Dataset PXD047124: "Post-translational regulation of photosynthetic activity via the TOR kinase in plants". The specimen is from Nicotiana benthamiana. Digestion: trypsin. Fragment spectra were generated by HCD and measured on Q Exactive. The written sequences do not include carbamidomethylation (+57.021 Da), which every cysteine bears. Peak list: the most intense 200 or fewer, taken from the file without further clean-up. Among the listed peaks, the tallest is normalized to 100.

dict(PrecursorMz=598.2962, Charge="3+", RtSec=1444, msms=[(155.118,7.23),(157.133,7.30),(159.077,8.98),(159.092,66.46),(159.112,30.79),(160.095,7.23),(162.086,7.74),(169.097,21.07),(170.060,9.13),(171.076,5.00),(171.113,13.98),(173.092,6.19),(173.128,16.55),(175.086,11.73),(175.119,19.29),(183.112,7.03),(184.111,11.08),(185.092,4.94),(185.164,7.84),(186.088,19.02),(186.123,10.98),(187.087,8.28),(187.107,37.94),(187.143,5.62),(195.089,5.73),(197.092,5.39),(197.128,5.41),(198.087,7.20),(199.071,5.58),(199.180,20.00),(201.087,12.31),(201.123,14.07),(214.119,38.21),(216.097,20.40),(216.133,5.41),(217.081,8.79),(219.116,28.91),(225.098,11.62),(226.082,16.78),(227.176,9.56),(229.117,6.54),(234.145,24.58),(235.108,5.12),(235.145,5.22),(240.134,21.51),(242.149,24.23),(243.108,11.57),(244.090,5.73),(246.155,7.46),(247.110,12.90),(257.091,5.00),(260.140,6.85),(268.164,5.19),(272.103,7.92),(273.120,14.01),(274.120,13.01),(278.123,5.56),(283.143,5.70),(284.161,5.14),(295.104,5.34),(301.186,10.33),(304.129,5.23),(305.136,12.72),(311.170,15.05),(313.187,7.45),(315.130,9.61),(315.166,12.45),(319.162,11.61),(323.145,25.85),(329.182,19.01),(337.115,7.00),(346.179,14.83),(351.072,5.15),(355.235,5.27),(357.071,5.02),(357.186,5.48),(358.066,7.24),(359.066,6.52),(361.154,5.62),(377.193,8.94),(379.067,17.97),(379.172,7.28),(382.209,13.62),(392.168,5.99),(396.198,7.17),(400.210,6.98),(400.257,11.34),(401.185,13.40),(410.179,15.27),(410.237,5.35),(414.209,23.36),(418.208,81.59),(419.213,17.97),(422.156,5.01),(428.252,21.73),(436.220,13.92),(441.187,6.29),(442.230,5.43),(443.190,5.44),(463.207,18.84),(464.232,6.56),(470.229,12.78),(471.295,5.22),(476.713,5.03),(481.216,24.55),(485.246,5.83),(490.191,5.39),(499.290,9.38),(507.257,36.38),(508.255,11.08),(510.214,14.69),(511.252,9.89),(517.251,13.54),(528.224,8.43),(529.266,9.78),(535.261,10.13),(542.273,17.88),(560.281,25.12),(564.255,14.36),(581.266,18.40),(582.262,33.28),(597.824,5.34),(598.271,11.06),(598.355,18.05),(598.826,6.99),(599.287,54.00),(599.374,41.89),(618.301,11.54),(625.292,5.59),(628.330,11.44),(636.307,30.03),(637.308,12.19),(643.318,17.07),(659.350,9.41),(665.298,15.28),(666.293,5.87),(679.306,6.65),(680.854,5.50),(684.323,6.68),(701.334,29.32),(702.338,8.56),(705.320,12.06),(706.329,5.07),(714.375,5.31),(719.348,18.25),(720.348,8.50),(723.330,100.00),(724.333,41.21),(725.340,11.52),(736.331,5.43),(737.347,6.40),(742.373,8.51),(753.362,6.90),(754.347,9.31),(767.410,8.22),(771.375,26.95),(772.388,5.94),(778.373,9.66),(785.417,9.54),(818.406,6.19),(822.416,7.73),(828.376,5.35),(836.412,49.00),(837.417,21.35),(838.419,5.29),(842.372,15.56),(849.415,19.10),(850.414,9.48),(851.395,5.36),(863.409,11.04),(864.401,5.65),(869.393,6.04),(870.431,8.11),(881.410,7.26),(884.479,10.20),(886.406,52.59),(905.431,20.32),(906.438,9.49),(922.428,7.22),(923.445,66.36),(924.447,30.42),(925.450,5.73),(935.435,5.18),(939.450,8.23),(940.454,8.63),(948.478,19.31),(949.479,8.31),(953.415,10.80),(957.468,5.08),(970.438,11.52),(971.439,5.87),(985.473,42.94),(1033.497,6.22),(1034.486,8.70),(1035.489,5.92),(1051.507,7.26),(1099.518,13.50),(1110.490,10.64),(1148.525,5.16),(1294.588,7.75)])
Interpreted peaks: 234.145 = y(2) +SK, 436.220 = y(3) +W[Oxidation], 507.257 = y(4) +A, 636.307 = y(5) +E, 723.330 = y(6) +S, 836.412 = y(7) +L, 923.445 = y(8) +S, 1051.507 = y(9) +Q, 1294.588 = y(11) +EN, 187.107 = b(2) +VS, 315.166 = b(4) +AG, 428.252 = b(5) +L, 499.290 = b(6) +A, 628.330 = b(7) +E, 742.373 = b(8) +N, 870.431 = b(9) +Q, 957.468 = b(10) +S, 216.133 = y(2)-H2O, 418.208 = y(3)-H2O, 705.320 = y(6)-H2O, 818.406 = y(7)-H2O, 905.431 = y(8)-H2O, 1033.497 = y(9)-H2O, 1034.486 = y(9)-NH3, 517.251 = y(9)-H2O++, 1148.525 = y(10)-NH3, 169.097 = b(2)-H2O, 240.134 = b(3)-H2O, 410.237 = b(5)-H2O, 939.450 = b(10)-H2O, 159.112 = a(2), 400.257 = a(5), 471.295 = a(6), 714.375 = a(8), 198.087 = SAG-H2O internal, 216.097 = SAG internal, 242.149 = AGL internal, 311.170 = QSL-H2O internal, 313.187 = AGLA internal, 315.130 = AEN internal, 329.182 = QSL internal, 443.190 = AENQ internal, 490.191 = SEAW[Oxidation] internal, 159.092 = imm(W), 160.095 = imm(W) 13C, 419.213 = y(3)-H2O 13C, 637.308 = y(5) 13C, 706.329 = y(6)-H2O 13C, 724.333 = y(6) 13C, 725.340 = y(6) 13C2, 837.417 = y(7) 13C, 838.419 = y(7) 13C2, 906.438 = y(8)-H2O 13C, 924.447 = y(8) 13C, 925.450 = y(8) 13C2, 940.454 = b(10)-H2O 13C, 1035.489 = y(9)-NH3 13C
Assignment: VSAGLAENQSLSEAW[Oxidation]SK
Match confidence: 90%
Matched intensity: 39% | Backbone bonds with an ion: 13 of 16 | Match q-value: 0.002 | Protein match: Photosystem II CP47 reaction center protein (psbB, Q3C1K3) | Protein positions: 288-304 | Measured neutral mass: 1791.867 Da